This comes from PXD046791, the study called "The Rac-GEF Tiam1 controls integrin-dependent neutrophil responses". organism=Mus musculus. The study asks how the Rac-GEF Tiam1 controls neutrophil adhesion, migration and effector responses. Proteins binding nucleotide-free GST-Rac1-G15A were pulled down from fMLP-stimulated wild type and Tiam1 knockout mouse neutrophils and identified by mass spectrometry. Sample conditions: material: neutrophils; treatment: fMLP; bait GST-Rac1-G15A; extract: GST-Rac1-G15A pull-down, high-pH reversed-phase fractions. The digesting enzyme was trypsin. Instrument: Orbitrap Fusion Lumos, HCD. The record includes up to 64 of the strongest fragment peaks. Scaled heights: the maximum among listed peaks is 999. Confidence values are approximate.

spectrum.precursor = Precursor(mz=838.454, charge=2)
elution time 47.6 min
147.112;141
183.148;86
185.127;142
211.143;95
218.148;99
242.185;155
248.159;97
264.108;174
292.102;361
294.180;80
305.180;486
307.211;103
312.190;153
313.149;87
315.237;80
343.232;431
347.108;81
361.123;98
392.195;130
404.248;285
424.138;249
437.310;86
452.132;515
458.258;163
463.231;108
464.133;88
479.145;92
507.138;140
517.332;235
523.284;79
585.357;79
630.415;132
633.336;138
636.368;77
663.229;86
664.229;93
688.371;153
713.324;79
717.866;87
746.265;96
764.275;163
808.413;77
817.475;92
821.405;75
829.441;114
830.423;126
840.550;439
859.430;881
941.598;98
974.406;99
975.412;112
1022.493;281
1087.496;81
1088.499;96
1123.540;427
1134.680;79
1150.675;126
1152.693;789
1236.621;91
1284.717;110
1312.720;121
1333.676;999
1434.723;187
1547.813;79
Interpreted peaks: none made
Peptide call: no peptide assigned
Neutral mass: 1674.893 Da